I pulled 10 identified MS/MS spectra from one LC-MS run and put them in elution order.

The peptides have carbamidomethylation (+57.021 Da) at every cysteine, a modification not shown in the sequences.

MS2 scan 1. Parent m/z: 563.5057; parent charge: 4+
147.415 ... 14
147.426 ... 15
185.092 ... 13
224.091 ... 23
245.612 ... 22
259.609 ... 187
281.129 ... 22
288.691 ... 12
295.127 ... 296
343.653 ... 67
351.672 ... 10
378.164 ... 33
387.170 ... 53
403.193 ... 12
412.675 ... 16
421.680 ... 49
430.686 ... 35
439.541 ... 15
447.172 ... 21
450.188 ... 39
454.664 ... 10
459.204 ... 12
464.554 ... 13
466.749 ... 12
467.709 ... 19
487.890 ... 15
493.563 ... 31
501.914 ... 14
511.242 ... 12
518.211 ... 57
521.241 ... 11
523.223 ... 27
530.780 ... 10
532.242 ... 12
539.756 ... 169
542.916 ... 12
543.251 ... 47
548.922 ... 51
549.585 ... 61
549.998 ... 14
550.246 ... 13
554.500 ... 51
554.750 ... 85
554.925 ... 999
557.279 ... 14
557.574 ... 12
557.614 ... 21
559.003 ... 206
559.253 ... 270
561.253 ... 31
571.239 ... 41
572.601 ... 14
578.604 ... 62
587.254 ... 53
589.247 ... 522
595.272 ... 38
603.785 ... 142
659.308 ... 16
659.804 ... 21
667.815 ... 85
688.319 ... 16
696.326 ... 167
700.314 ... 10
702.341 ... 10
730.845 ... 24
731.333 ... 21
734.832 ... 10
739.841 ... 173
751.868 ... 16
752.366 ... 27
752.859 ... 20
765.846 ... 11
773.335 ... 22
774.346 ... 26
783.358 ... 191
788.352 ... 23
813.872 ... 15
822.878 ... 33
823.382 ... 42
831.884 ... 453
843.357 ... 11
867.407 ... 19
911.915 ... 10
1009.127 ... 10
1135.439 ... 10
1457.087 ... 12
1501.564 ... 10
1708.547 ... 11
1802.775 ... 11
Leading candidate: HGHDAAPSSGQQGCSVDRTAGR (confidence 90%)
Mods: only the fixed ones
Matched intensity: 84%
Measured neutral mass: 2249.994 Da
Fragment matches: 554.925 is y16+++; 589.247 is b6; 831.884 is y16++; 295.127 is b6++; 559.253 is p-NH3++++; 559.003 is p-H2O++++; 783.358 is y15++; 259.609 is b5++; 739.841 is y14++; 539.756 is y10++; 696.326 is y13++; 603.785 is y11++; 667.815 is y12++; 343.653 is b7++; 578.604 is y17+++; 518.211 is b5; 387.170 is b8++; 587.254 is b12++; 421.680 is b9-H2O++; 823.382 is y16-H2O++ 13C; 571.239 is b6-H2O; 450.188 is b10-H2O++; 595.272 is y11-NH3++; 430.686 is b9++; 378.164 is b8-H2O++; 822.878 is y16-H2O++; 493.563 is y14+++; 561.253 is a6; 523.223 is b11++; 774.346 is y15-H2O++; 224.091 is b4++; 773.335 is b8; 731.333 is y14-NH3++; 447.172 is b4; 659.804 is y12-NH3++ 13C; 867.407 is y17++; 659.308 is y12-NH3++; 464.554 is y13+++; 185.092 is internal PS; 511.242 is y9++

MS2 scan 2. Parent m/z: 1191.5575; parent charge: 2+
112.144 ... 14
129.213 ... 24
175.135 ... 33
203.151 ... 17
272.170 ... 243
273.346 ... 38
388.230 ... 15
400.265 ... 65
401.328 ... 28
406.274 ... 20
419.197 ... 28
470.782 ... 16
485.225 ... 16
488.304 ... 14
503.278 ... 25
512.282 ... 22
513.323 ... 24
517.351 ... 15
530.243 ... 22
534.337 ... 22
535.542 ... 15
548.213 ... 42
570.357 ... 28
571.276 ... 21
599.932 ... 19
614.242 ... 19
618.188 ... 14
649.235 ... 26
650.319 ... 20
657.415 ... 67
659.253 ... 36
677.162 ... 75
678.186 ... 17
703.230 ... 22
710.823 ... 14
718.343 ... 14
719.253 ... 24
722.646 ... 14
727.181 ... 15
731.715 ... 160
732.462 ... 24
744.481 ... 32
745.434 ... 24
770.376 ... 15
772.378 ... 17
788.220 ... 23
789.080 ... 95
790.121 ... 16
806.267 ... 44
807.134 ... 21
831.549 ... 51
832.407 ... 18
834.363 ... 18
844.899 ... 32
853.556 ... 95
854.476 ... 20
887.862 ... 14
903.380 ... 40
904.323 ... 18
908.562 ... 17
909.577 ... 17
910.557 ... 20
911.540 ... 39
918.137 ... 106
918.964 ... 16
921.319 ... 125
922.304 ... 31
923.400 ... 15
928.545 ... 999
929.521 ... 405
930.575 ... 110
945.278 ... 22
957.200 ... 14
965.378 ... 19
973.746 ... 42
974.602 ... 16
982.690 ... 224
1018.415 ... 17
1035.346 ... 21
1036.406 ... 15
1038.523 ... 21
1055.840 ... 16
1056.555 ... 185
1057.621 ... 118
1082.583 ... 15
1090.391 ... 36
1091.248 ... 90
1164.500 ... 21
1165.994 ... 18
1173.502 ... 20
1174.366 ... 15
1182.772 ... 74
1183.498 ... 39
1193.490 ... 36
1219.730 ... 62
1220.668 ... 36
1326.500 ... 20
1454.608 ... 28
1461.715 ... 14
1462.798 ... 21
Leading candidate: SDTDEEEDNKYKPSSSGLKPR (confidence 90%)
Mods: none
Matched intensity: 9%
Measured neutral mass: 2381.100 Da
Fragment matches: 272.170 is y2; 657.415 is y6; 400.265 is y3; 806.267 is b7; 1454.608 is b12; 1035.346 is b9; 1326.500 is b11

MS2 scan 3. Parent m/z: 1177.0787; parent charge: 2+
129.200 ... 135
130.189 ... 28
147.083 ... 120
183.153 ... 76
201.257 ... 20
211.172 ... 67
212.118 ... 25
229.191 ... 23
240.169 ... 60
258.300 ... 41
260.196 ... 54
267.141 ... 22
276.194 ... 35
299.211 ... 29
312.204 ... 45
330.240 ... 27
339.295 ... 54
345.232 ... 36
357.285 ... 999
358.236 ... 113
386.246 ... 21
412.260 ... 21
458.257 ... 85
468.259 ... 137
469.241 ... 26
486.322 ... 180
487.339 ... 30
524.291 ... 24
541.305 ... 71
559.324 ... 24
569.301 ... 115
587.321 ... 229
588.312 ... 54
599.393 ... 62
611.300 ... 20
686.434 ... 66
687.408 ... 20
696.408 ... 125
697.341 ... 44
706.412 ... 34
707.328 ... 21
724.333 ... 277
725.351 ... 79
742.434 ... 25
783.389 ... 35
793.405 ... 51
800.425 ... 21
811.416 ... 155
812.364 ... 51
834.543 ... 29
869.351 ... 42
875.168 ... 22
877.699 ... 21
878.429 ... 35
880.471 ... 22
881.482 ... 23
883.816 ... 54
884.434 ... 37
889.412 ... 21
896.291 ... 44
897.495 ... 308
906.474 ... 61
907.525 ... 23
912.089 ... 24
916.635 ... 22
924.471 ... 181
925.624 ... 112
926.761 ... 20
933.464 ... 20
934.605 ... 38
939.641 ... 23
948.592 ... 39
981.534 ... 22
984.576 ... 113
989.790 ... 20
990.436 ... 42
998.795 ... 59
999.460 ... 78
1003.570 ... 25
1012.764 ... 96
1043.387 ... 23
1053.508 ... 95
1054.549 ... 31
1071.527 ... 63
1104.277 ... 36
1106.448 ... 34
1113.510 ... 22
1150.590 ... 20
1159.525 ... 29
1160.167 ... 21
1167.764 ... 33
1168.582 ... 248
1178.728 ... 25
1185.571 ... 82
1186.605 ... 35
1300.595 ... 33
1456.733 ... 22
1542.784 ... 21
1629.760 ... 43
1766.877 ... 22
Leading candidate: ISEKEHSLEDNSSPNSLEPLK (confidence 90%)
Mods: none
Matched intensity: 20%
Measured neutral mass: 2352.143 Da
Fragment matches: 897.495 is y8; 1168.582 is p-NH3++; 924.471 is b8; 569.301 is b5-H2O; 1053.508 is b9; 458.257 is b4; 906.474 is b8-H2O; 260.196 is y2; 1629.760 is y15; 990.436 is b18-NH3++; 1054.549 is y10-NH3; 881.482 is y8-NH3 13C; 1766.877 is y16; 880.471 is y8-NH3; 1542.784 is y14; 707.328 is b6-NH3

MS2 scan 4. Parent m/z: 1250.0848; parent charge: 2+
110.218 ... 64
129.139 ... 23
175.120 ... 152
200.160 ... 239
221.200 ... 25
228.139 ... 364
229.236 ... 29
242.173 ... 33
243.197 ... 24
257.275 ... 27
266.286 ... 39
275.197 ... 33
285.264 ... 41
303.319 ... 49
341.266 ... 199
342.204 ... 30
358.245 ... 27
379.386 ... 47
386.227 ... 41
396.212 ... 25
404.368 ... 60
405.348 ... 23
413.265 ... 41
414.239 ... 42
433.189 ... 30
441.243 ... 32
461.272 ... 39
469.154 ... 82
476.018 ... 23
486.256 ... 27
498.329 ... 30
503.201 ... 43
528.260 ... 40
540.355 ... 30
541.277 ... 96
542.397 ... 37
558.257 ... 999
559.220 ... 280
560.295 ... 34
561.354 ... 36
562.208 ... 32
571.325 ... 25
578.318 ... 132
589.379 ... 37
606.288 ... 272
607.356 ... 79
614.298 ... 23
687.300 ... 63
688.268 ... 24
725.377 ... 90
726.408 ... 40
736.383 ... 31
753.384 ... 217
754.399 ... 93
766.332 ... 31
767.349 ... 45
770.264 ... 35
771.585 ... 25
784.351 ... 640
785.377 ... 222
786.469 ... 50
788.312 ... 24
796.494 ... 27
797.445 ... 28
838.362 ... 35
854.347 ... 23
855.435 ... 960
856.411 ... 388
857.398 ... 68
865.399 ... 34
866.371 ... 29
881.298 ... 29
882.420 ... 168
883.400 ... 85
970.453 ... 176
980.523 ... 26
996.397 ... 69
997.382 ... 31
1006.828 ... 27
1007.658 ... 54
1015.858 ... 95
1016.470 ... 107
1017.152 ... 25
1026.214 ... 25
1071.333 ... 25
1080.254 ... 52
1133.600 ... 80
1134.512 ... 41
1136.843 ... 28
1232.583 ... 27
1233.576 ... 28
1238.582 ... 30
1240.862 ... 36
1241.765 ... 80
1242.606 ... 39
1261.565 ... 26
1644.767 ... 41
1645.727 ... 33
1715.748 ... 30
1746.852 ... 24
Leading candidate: NIIQHFENNQQYDAPEPGTQR (confidence 85%)
Mods: none
Matched intensity: 29%
Measured neutral mass: 2498.155 Da
Fragment matches: 558.257 is y10-H2O++; 855.435 is y8; 970.453 is y9; 175.120 is y1; 541.277 is y5-NH3; 767.349 is y7-NH3; 1644.767 is b13; 865.399 is b7-NH3; 736.383 is b6-NH3; 1238.582 is b10; 1715.748 is b14; 1261.565 is y11

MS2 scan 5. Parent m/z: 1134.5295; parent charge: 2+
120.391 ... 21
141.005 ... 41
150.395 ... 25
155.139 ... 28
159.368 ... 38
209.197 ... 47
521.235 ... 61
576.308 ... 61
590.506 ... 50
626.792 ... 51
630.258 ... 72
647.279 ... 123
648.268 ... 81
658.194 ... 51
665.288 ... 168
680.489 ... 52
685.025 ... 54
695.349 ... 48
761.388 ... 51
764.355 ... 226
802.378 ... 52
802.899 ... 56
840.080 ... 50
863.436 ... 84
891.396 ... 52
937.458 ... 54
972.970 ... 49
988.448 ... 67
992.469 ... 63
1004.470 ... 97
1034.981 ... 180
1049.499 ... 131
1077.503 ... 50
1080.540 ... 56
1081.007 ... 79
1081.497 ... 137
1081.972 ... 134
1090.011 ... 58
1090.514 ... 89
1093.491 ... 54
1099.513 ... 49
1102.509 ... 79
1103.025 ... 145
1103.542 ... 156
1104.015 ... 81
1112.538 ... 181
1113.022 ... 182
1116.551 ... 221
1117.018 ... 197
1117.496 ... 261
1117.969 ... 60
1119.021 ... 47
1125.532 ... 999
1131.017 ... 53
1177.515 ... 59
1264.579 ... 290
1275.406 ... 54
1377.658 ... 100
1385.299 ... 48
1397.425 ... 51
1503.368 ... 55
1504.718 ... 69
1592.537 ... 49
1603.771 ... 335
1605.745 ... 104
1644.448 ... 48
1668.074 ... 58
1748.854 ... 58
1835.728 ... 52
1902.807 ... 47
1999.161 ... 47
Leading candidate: QASFSGSPEISQGEVGMDQSVK (confidence 90%)
Mods: none
Matched intensity: 44%
Measured neutral mass: 2267.044 Da
Fragment matches: 1125.532 is p-H2O++; 1603.771 is y15; 1264.579 is y12; 764.355 is y7; 1034.981 is y20++; 665.288 is b7; 1049.499 is y10; 647.279 is b7-H2O; 1377.658 is y13; 1004.470 is b10; 863.436 is y8; 648.268 is b7-NH3; 1504.718 is b15; 992.469 is y9; 521.235 is b5; 576.308 is y5; 802.378 is y15++; 891.396 is b9

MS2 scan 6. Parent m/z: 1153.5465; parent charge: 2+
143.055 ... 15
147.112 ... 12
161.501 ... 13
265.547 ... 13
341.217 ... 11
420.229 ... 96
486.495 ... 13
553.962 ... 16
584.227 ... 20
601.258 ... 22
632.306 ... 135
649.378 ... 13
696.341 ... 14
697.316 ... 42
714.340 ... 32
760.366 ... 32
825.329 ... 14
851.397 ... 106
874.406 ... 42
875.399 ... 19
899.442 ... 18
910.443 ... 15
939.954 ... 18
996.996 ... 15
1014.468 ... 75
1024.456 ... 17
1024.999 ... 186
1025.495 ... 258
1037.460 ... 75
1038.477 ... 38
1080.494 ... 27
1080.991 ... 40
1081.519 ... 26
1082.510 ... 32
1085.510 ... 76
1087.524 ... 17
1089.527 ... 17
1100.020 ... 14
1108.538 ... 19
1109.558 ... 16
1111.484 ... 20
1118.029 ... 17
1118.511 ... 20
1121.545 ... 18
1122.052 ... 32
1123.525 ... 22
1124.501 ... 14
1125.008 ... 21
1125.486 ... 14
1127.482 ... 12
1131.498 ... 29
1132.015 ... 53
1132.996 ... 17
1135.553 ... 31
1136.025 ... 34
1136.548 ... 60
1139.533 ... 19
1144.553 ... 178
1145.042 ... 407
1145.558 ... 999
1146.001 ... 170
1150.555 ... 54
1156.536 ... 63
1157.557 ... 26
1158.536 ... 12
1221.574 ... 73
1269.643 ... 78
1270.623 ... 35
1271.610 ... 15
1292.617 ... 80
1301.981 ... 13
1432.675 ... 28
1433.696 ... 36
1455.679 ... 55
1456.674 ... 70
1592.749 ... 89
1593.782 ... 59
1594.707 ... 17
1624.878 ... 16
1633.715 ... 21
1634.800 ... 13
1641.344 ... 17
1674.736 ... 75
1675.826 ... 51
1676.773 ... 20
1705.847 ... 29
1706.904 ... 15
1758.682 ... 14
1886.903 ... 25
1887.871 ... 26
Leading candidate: AADGNTALHYAALYNQPDCLK (confidence 99%)
Mods: only the fixed ones
Matched intensity: 52%
Measured neutral mass: 2305.078 Da
Fragment matches: 1145.042 is p-NH3++; 1025.495 is y18++ 13C; 1024.999 is y18++; 1144.553 is p-H2O++; 632.306 is y5; 851.397 is b9; 420.229 is y3; 1592.749 is y13; 1292.617 is y11; 1269.643 is b13; 1085.510 is b11; 1037.460 is y8; 1014.468 is b10; 1221.574 is y10; 1456.674 is y12 13C; 1156.536 is b12; 1455.679 is y12; 1150.555 is y9; 697.316 is b8-NH3; 874.406 is y7; 1080.991 is b20++ 13C; 760.366 is y6; 714.340 is b8; 1082.510 is y19++; 1705.847 is y14; 1432.675 is b14; 1080.494 is b20++; 1886.903 is b18; 601.258 is b7; 584.227 is b7-NH3; 1139.533 is b12-NH3; 1118.029 is y20++; 696.341 is b8-H2O; 147.112 is y1

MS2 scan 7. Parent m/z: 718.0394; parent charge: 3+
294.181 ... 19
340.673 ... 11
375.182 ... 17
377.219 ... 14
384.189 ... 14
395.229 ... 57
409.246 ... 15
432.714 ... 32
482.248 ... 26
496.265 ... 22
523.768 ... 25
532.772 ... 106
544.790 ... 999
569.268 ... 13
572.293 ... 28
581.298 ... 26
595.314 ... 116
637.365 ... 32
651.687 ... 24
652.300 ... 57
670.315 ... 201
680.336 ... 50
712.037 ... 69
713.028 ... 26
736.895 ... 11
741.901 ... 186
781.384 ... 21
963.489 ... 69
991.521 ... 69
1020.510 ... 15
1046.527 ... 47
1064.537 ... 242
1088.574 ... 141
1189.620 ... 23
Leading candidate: HSSGSLTPPVTPPITPSSSFR (confidence 90%)
Mods: none
Matched intensity: 96%
Measured neutral mass: 2151.096 Da
Fragment matches: 544.790 is y10++; 1064.537 is b11; 670.315 is b7; 741.901 is y14++; 1088.574 is y10; 595.314 is y11++; 532.772 is b11++; 712.037 is p-H2O+++; 991.521 is y9; 963.489 is b10; 652.300 is b7-H2O; 395.229 is internal TPPV; 680.336 is y6; 1046.527 is b11-H2O; 432.714 is b9++; 572.293 is b12-H2O++; 581.298 is b12++; 482.248 is b10++; 523.768 is b11-H2O++; 1189.620 is y11; 496.265 is y9++; 781.384 is y7; 294.181 is internal PPV; 375.182 is b8-H2O++; 409.246 is internal LTPP; 384.189 is b8++; 569.268 is b6; 736.895 is b15++; 340.673 is y6++

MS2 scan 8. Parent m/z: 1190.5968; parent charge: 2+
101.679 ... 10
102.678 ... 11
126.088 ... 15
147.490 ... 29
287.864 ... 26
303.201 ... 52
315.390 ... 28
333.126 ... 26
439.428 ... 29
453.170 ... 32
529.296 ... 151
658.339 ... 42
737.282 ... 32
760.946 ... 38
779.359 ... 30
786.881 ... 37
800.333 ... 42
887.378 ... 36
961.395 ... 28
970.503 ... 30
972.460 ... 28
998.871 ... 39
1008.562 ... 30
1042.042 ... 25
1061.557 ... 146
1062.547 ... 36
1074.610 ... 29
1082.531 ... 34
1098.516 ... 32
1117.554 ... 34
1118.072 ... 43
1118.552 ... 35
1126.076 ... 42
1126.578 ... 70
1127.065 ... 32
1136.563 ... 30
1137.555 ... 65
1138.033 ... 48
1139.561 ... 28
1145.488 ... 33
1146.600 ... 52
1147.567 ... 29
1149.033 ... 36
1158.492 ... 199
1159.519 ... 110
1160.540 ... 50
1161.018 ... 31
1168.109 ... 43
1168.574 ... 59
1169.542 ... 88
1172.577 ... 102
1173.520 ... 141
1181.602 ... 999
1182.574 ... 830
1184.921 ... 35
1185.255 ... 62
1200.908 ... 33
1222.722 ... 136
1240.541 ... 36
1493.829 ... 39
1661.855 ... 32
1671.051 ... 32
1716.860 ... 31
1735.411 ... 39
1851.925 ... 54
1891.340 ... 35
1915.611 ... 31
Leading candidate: EEPSSIEDRDPQILLEPEGVK (confidence 90%)
Mods: none
Matched intensity: 40%
Measured neutral mass: 2379.179 Da
Fragment matches: 1181.602 is p-H2O++; 1158.492 is b10; 529.296 is y5; 1061.557 is y19++; 1222.722 is y11; 1126.578 is y20++ 13C; 1851.925 is b16; 303.201 is y3; 658.339 is y6; 1126.076 is y20++; 1493.829 is y13; 887.378 is b8; 1117.554 is b20++

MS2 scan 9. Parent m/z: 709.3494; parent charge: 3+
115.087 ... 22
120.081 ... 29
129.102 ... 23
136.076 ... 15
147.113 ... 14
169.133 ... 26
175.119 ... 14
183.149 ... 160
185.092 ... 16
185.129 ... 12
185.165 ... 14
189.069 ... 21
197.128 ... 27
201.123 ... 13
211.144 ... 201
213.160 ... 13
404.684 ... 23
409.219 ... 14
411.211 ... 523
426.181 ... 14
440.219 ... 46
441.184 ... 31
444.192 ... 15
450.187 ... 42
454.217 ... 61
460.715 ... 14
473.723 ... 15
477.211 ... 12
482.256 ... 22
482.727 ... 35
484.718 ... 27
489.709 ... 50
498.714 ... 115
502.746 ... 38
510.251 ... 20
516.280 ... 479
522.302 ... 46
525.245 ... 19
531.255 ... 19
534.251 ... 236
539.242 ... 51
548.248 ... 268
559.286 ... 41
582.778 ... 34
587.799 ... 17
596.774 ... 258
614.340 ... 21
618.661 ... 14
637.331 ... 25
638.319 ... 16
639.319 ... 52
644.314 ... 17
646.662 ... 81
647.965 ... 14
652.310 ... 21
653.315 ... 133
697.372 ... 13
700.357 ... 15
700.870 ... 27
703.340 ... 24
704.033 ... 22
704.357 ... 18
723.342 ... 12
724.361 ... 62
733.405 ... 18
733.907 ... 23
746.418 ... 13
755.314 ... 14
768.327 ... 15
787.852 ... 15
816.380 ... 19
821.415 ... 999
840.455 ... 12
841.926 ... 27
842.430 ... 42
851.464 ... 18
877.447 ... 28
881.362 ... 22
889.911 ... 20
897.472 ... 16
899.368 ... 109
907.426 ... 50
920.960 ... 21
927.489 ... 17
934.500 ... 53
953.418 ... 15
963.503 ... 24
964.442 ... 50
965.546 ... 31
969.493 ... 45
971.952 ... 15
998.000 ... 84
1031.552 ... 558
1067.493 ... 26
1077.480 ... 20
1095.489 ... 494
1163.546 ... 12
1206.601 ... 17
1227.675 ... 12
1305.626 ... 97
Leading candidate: MGPSASSHGSPVPLPSDLSFR (confidence 99%)
Mods: none
Matched intensity: 79%
Measured neutral mass: 2125.026 Da
Fragment matches: 821.415 is y7; 1031.552 is y9; 411.211 is y7++; 1095.489 is b12; 516.280 is y9++; 548.248 is b12++; 596.774 is b13++; 211.144 is internal PL; 183.149 is internal PL-CO; 653.315 is b14++; 498.714 is b11++; 899.368 is b10; 1305.626 is b14; 998.000 is y20++; 646.662 is y19+++; 724.361 is y6; 934.500 is y8; 539.242 is b12-H2O++; 489.709 is b11-H2O++; 522.302 is y4; 969.493 is y19++; 450.187 is b10++; 842.430 is y16++ 13C; 441.184 is b10-H2O++; 120.081 is immonium F; 877.447 is y17++; 841.926 is y16++; 197.128 is internal PV; 169.133 is internal PV-CO; 1067.493 is a12; 637.331 is y5; 703.340 is p-H2O+++; 881.362 is b10-H2O; 920.960 is y18++; 614.340 is y11++; 189.069 is b2; 1077.480 is b12-H2O; 644.314 is b14-H2O++; 185.092 is internal PS; 444.192 is b5; 755.314 is b8; 409.219 is y3; 426.181 is b5-H2O; 175.119 is y1; 201.123 is internal LS; 1227.675 is y11

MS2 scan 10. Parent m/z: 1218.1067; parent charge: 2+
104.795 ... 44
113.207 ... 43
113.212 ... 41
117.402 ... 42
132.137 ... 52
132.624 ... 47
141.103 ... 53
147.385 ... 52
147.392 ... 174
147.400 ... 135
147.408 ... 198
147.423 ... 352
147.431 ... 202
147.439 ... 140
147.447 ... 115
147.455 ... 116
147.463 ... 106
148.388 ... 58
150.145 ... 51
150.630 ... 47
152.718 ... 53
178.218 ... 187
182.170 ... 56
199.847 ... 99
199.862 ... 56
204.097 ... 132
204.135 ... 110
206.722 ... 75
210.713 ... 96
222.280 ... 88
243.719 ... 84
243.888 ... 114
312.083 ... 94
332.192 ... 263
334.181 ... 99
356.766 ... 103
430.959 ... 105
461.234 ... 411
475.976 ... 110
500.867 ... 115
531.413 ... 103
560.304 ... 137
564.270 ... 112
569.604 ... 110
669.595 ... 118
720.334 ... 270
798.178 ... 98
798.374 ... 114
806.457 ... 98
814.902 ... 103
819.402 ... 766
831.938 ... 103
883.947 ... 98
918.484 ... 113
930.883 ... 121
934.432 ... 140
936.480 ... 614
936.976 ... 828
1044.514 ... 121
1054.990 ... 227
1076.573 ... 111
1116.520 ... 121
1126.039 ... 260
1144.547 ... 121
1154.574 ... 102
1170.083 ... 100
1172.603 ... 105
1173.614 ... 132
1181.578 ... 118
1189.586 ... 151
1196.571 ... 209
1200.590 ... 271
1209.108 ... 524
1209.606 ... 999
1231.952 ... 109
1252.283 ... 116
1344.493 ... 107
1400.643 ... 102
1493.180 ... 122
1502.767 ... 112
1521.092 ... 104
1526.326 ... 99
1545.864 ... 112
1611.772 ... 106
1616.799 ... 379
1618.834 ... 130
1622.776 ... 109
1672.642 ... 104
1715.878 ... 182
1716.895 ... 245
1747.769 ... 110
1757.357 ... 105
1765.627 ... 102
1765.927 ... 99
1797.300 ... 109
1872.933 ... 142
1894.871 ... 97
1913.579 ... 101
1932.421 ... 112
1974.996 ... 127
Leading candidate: LAYSEPCGLRGALLDVCVEQGK (confidence 90%)
Mods: only the fixed ones
Matched intensity: 42%
Measured neutral mass: 2434.199 Da
Fragment matches: 1209.606 is p-NH3++; 936.976 is y17++ 13C; 819.402 is y7; 936.480 is y17++; 1209.108 is p-H2O++; 461.234 is y4; 1616.799 is b15; 720.334 is y6; 332.192 is y3; 1126.039 is y20++; 1716.895 is b16 13C; 1715.878 is b16; 934.432 is y8; 560.304 is y5; 1974.996 is b18; 1044.514 is y19++; 564.270 is b5; 204.135 is y2

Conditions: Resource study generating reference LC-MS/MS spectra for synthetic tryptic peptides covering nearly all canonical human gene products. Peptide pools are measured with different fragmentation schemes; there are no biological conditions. Experimental condition: run type: standard. Precursors were fragmented using HCD. No biological sample was used; the peptides were synthesised.